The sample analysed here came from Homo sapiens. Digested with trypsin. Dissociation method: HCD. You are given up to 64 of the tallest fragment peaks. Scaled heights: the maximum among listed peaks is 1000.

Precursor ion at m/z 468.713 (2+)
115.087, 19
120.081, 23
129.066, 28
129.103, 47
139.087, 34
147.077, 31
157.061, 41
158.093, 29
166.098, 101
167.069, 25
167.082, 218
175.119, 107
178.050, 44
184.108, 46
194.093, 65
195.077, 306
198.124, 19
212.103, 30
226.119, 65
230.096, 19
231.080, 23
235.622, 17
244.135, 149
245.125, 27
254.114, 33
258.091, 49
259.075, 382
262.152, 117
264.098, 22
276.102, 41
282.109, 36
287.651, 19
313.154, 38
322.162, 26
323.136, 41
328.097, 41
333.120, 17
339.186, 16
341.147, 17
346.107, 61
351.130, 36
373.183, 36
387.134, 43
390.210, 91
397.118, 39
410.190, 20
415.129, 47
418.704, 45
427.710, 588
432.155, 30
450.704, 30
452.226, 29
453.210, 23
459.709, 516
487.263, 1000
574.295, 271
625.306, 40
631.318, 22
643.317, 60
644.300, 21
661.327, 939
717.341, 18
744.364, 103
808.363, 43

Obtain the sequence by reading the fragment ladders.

Precursor m/z = 468.713, charge = 2+, neutral mass = 935.411 Da.

Starting from water plus a proton (19.018), the y series reads from the C-terminus:
y1 175.119: +156.101 = R
y2 262.152: +87.033 = S
y3 390.210: +128.058 = Q
y4 487.263: +97.053 = P
y5 574.295: +87.032 = S
y6 661.327: +87.032 = S
y7 808.363: +147.036 = M(+15.99)
What is left from the last y ion to MH+: 128.06 = Q

The spectrum is assigned to QM(+15.99)SSPQSR, calculated mass 935.413 Da.

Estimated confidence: 99%
Peaks accounted for:
y1: 175.119
y2: 262.152
y3: 390.210
y4: 487.263
y4++: 244.135
y5: 574.295
y5++: 287.651
y6: 661.327
y7: 808.363
b2: 276.102
y1-NH3: 158.093
y2-NH3: 245.125
y3-NH3: 373.183
y4-NH3++: 235.622
y6-H2O: 643.317
y6-NH3: 644.300
y6-H2O++: 322.162
y7-CH4SO: 744.364
b2-CH4SO: 212.103
b2-H2O: 258.091
b2-NH3: 259.075
b3-NH3: 346.107
b4-H2O: 432.155
prec-H2O++: 459.709
internal PQ-CO: 198.124
internal PQ: 226.119